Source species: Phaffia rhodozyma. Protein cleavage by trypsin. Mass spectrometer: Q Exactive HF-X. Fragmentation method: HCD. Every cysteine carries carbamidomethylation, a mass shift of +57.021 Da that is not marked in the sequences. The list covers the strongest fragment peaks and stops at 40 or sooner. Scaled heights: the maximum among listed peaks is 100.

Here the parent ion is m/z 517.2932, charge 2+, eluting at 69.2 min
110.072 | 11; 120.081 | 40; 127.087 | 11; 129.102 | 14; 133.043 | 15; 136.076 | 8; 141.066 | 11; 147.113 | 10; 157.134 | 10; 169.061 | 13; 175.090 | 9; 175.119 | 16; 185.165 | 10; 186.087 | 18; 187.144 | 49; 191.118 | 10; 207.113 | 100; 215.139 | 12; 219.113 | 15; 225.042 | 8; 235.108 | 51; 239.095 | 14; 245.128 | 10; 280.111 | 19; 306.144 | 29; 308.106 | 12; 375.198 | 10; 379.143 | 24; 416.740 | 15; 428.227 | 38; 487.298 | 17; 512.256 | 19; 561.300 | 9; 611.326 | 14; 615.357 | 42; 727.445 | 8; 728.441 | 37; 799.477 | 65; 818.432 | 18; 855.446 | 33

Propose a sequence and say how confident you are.
SFALQNVVR [firm]

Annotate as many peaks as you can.
a2	207.113
y7	799.477
b2	235.108
y5	615.357
imm(F)	120.081
y6	728.441
b3	306.144
y4	487.298
y1	175.119
internal-FA	219.113
internal-FA-CO	191.118